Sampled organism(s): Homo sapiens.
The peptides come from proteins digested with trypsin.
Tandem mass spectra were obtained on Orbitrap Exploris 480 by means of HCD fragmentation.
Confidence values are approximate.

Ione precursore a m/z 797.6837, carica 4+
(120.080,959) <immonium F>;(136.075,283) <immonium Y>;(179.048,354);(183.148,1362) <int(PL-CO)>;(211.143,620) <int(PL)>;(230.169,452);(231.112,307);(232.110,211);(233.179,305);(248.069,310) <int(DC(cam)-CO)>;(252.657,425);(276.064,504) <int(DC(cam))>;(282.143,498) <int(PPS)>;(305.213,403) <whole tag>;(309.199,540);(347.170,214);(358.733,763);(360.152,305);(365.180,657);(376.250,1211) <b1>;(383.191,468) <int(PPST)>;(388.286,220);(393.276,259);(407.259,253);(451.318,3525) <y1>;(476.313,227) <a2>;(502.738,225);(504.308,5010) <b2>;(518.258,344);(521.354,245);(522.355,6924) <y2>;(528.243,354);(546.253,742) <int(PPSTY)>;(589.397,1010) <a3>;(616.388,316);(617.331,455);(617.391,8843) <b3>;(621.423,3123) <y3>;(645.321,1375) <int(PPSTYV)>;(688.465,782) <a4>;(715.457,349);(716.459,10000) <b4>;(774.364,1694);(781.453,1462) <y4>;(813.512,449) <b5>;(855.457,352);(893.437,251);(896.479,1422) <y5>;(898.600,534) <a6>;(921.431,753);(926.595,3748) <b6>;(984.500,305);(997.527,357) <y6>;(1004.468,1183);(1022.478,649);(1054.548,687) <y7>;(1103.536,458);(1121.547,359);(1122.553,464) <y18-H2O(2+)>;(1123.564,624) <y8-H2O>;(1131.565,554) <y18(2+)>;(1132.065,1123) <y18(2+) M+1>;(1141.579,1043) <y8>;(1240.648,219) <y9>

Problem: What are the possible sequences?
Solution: (tmtpro)-AQLVPLPPSTYVEFTVSGTDC(cam)VAK(tmtpro) [almost certain]

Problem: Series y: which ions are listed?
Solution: y1, y2, y3, y4, y5, y6, y7, y8, y9 and y18.

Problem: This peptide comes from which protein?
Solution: Alpha-2-HS-glycoprotein (AHSG, P02765), residues 188 to 211.

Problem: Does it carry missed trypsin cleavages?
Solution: No site was missed.

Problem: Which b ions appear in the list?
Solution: b1, b2, b3, b4, b5 and b6.